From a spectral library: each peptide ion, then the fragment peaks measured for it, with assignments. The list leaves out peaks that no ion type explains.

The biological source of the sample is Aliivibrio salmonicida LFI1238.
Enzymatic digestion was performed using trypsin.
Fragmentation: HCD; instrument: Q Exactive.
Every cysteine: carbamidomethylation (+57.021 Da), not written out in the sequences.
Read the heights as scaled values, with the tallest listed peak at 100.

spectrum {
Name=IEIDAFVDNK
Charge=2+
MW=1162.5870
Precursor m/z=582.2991
m/z	norm. int.	assignment
84.045	6	E-H2O immonium
84.081	10	K-NH3 immonium
86.097	100	L/I immonium
102.055	10	E immonium
120.081	18	F immonium
129.102	19	y1-H2O
130.086	6	y1-NH3
147.113	12	y1
201.123	4	ID-CO internal
215.139	33	a2
229.118	6	ID internal
243.134	26	b2
261.155	9	y2
300.155	4	IDA internal
334.140	4	DAF internal
376.183	6	y3
475.251	4	y4
693.355	4	y6
808.383	3	y7
921.469	4	y8
}
Estimated confidence: confident

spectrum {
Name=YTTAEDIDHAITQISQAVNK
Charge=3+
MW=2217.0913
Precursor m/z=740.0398
m/z	norm. int.	assignment
173.092	16	TA internal
201.124	12	IS internal
216.098	19	SQ internal
230.114	16	TQ internal
237.123	100	a2
244.129	17	y2-NH3
247.108	35	b2-H2O
261.156	62	y2
265.118	41	b2
287.135	18	SQA internal
348.155	30	b3-H2O
360.224	22	y3
431.261	23	y4
559.320	10	y5
646.352	51	y6
759.437	23	y7
826.934	10	y15++
887.492	12	y8
891.453	12	y16++
926.975	14	y17++
977.497	36	y18++
988.544	35	y9
1028.022	10	y19++
1101.627	22	y10
1172.668	16	y11
}
Estimated confidence: confident

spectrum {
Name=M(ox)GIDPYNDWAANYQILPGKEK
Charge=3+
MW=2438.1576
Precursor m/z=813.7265
m/z	norm. int.	assignment
177.069	7	a2
205.064	23	b2
254.150	14	b3-CH4SO
278.113	9	YN internal
283.176	20	PGK internal
290.153	10	a3
292.129	9	YQ internal
318.148	36	b3
369.177	15	b4-CH4SO
375.166	9	PYN internal
412.219	17	PGKE internal
433.175	20	b4
461.272	8	y4
490.193	21	DPYN internal
540.314	9	y5-H2O
558.325	100	y5
671.408	28	y6
784.493	14	y7
922.361	9	b8
1075.616	7	y9
1189.659	8	y10
1260.695	11	y11
1331.734	8	y12
}
Estimated confidence: confident